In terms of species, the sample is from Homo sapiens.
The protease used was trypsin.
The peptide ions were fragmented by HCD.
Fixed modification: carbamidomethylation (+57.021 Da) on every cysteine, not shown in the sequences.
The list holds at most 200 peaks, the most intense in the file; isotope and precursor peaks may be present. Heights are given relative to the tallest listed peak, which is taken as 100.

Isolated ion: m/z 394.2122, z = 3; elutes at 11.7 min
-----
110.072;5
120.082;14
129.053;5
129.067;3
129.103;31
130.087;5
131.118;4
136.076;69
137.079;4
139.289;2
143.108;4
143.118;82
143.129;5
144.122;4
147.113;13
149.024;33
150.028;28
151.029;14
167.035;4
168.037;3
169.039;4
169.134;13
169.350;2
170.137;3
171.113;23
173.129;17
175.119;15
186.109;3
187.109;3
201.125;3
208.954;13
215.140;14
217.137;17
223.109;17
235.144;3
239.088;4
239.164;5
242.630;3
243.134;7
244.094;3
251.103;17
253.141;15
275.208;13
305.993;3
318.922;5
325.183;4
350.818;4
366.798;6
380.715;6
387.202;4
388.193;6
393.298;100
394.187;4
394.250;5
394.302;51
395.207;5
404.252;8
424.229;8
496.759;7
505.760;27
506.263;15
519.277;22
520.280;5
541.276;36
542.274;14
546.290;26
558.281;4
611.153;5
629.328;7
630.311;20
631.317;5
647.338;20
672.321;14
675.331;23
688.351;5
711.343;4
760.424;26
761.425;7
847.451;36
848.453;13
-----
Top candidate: AVYSIQN[Deamidated]EKK
Match probability: 0.98
Modified residues: deamidation on N7
Theoretical neutral mass: 1179.6136 Da
Precursor error: +1.0 ppm
Share of listed intensity explained: 51%
From protein: Phospholipid scramblase 4 (PLSCR4, Q9NRQ2)
Precursor neutral mass: 1179.615 Da
Order taken from the database: A1-V2
Ions assigned:
  143.118 a2
  136.076 imm Y
  847.451 y7
  129.103 y1-H2O
  505.760 y8²⁺
  760.424 y6
  546.290 y9-H2O²⁺
  171.113 b2
  519.277 y4
  630.311 y5-NH3
  647.338 y5
  173.129 internal SI-CO
  251.103 internal YS
  223.109 internal YS-CO
  506.263 y8²⁺ isotope
  848.453 y7 isotope
  147.113 y1
  275.208 y2
  424.229 y7²⁺
  404.252 y3
  629.328 y5-H2O
  761.425 y6 isotope
  496.759 y8-H2O²⁺
  380.715 y6²⁺
  520.280 y4 isotope
  130.087 y1-NH3
  631.317 y5-NH3 isotope
  137.079 imm Y isotope
  144.122 a2 isotope
  244.094 internal QN[Deamidated]
  201.125 internal SI